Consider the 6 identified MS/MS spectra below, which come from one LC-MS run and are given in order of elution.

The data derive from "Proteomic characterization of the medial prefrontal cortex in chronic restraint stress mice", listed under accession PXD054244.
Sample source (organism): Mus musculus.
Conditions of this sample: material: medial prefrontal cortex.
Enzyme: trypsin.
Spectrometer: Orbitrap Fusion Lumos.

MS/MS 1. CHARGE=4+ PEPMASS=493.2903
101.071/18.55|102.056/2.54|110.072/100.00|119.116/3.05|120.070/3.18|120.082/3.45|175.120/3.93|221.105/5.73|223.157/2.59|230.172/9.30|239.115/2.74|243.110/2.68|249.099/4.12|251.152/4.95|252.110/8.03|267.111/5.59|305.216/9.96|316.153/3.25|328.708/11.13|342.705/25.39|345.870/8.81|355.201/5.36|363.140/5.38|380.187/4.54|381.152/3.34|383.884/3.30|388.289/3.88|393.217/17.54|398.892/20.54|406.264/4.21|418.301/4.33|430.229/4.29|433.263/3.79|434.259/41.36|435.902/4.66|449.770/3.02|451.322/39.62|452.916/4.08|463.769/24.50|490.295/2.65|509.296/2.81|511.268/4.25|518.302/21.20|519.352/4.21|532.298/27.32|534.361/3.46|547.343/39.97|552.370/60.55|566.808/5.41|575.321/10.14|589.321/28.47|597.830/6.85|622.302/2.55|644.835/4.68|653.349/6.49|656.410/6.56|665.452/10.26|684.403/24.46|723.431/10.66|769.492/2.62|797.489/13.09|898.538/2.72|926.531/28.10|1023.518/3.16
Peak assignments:
ion	m/z
y1	451.322
y2	552.370
y3	665.452
b1	434.259
b2	547.343
b3	684.403
b3^2	342.705
b4	797.489
b5	926.531
b5^2	463.769
b6^2	532.298
b6^3	355.201
b7^2	589.321
b7^3	393.217
b8^2	653.349
b8^3	435.902
y2-H2O	534.361
b8-NH3^2	644.835
a1	406.264
a2	519.352
a3	656.410
a4	769.492
a5	898.538
internal-LH-CO	223.157
internal-EH-CO	239.115
internal-NQ	243.110
internal-EH-H2O	249.099
internal-LH	251.152
internal-HN	252.110
internal-EH	267.111
internal-EHN-H2O	363.140
internal-EHN	381.152
imm. Q	101.071
imm. E	102.056
imm. H	110.072
cleaved tag	305.216
First choice: [+304.2071]-ELHLEHNQLTK[+304.2071]
Confidence: very high, 99%
Also possible: none found
Explained intensity: 77%

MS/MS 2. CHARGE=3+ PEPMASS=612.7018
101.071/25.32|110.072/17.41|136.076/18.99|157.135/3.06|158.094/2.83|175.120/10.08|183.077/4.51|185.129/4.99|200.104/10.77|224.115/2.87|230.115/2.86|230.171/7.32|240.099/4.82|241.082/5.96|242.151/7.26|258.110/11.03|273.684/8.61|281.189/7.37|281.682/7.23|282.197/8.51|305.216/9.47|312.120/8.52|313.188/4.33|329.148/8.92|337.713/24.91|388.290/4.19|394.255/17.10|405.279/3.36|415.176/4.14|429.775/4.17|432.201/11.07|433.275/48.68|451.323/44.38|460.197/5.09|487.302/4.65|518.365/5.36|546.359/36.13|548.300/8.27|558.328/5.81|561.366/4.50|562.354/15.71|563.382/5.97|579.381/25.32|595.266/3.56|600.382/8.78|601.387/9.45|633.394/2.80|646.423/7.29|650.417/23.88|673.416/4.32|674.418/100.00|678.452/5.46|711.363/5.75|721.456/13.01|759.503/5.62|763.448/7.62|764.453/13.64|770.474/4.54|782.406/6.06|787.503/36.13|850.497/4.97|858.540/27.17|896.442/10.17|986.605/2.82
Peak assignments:
ion	m/z
y1	451.323
y2	579.381
y3	650.417
y4	721.456
y5	850.497
b1	433.275
b2	546.359
b3	674.418
b4	787.503
b5	858.540
b6	986.605
y2-H2O	561.366
y2-NH3	562.354
y2-NH3^2	281.682
y3-NH3	633.394
b4-NH3	770.474
a1	405.279
a2	518.365
a3	646.423
a4	759.503
internal-LA-CO	157.135
internal-LA	185.129
internal-AQ	200.104
internal-QE-CO	230.115
internal-QE-H2O	240.099
internal-LQ	242.151
internal-QE	258.110
internal-QLA	313.188
internal-AQE	329.148
imm. Q	101.071
cleaved tag	305.216
First choice: [+304.2071]-QLQLAQEAAQK[+304.2071]
Confidence: very high, 99%
Also possible: none found
Explained intensity: 65%

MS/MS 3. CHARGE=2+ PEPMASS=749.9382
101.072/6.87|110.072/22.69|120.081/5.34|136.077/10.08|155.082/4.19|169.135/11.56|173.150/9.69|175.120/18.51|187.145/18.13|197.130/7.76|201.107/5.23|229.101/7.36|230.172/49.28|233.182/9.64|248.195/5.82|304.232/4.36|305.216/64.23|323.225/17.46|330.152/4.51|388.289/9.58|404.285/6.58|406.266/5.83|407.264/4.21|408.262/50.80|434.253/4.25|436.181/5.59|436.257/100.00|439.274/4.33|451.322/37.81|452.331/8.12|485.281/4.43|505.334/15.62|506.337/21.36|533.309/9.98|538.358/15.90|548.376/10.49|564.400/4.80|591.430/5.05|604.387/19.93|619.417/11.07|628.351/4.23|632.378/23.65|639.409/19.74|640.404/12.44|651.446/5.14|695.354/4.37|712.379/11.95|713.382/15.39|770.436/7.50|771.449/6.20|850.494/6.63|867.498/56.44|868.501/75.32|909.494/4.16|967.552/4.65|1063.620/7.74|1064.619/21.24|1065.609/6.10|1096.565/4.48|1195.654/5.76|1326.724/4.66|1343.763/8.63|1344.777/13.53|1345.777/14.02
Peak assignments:
ion	m/z
y1	451.322
y2	538.358
y3	639.409
y4	770.436
y5	867.498
y5^2	434.253
y7	1063.620
b1	436.257
b2	533.309
b3	632.378
a1	408.262
a3	604.387
internal-PMT	330.152
cleaved tag	305.216
First choice: [+304.2071]-MPVPMTSK[+304.2071]
Confidence: very high, 99%
Also possible: none found
Explained intensity: 43%

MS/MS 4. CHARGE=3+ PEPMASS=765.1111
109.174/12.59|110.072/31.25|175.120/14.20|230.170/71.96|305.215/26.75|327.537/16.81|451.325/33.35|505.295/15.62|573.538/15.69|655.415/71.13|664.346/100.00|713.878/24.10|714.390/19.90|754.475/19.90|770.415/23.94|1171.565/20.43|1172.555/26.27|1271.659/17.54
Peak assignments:
ion	m/z
y1	451.325
y3	655.415
y4	754.475
b2	505.295
b6^2	664.346
b7^2	713.878
b8^2	770.415
cleaved tag	305.215
First choice: [+304.2071]-AEK[+304.2071]DC[+57.0215]DVLVGFK[+304.2071]
Confidence: very high, 99%
Also possible: none found
Explained intensity: 56%

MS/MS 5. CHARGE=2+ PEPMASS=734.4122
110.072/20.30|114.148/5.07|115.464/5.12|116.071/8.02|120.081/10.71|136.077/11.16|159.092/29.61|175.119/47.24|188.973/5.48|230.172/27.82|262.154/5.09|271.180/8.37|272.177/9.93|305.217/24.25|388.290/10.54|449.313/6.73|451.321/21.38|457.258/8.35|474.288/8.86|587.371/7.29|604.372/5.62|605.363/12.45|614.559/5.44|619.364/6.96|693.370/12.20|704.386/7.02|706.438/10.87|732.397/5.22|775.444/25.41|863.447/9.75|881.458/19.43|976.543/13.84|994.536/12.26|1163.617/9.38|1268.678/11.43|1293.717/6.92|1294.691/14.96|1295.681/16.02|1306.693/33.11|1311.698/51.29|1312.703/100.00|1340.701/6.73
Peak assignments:
ion	m/z
y1	175.119
y3	474.288
y4	587.371
y6	775.444
b4	693.370
b6	881.458
b7	994.536
b9	1293.717
y2-NH3	271.180
y3-NH3	457.258
b6-H2O	863.447
b7-H2O	976.543
imm. W	159.092
cleaved tag	305.217
First choice: [+304.2071]-TASETSLWLR
Confidence: high, 90%
Also possible: none found
Explained intensity: 34%

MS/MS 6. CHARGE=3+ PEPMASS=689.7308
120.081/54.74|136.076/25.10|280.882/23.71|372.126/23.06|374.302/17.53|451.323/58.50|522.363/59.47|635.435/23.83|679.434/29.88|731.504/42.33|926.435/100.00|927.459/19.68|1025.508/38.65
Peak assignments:
ion	m/z
y1	451.323
y2	522.363
y3	635.435
b5	926.435
b6	1025.508
imm. F	120.081
imm. Y	136.076
First choice: [+304.2071]-EVYDDVLFFLAK[+304.2071]
Confidence: high, 90%
Also possible: none found
Explained intensity: 70%